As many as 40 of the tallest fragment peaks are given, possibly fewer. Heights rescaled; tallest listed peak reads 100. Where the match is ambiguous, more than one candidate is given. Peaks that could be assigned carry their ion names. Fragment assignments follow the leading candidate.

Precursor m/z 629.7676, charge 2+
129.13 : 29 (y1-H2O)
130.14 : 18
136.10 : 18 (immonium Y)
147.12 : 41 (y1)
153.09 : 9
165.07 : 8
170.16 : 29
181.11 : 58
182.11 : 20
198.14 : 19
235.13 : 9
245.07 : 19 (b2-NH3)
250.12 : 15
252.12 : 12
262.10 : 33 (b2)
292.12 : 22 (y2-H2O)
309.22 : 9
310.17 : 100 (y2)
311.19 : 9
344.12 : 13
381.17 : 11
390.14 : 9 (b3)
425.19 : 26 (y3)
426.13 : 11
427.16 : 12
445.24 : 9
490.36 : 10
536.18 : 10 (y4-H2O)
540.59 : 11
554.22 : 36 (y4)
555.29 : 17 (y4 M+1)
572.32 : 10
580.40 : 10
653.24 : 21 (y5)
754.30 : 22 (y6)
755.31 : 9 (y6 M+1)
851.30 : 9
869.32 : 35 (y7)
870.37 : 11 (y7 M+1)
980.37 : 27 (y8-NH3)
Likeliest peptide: NM(ox)QDTVEDYK
Estimated probability: 99%
Runners-up: none close
Modifications: oxidation on M2
Share of listed intensity explained: 60%
Neutral mass: 1257.521 Da
Order taken from the database: N1-M2

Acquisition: The sample derives from Mus musculus. Source instrument: Orbitrap Fusion Lumos. Expect fragment mass errors of up to 0.5 m/z.